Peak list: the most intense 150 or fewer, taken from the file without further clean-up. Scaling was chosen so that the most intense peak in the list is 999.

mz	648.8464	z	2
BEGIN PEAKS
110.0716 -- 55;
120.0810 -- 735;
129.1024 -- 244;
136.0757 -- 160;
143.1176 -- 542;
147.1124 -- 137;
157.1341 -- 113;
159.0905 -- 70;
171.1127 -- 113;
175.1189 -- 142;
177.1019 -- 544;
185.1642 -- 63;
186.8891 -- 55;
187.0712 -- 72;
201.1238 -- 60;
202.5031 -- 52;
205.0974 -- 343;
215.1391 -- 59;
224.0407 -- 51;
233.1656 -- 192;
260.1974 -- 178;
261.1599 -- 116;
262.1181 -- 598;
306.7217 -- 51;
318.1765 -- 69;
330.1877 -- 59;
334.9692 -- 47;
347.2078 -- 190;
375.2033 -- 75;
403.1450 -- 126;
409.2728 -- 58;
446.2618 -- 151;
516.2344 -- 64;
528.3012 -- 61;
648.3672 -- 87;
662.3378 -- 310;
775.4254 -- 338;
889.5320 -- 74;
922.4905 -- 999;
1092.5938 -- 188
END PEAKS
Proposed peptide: GFGIFLSEGEIK
How sure: 99%
PTMs: none; Chemical formula: C61H93N13O18; Monoisotopic mass: 1295.6762 Da; Mass error: +1.6 ppm; Matched intensity: 82%; Bond coverage: 8 of 11; Source protein: Uncharacterized ATPase YjoB (yjoB, O34703); Protein positions: 351-362; Observed mass: 1295.678 Da
Fragment annotation: 147.1124 y1, 260.1974 y2, 446.2618 y4, 662.3378 y6, 775.4254 y7, 922.4905 y8, 1092.5938 y10, 205.0974 b2, 262.1181 b3, 375.2033 b4, 129.1024 y1-H2O, 177.1019 a2, 347.2078 a4, 143.1176 int. GI-CO, 171.1127 int. GI, 187.0712 int. EG, 201.1238 int. LS, 233.1656 int. IF-CO, 261.1599 int. IF, 403.1450 int. SEGE, 120.0810 imm F

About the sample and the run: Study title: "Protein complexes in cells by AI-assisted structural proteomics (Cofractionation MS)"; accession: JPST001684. Sample source (organism): Bacillus subtilis subsp. subtilis str. 168. Conditions of this sample: strain: 168. The enzyme used for digestion was trypsin. The peptides were measured on Q Exactive.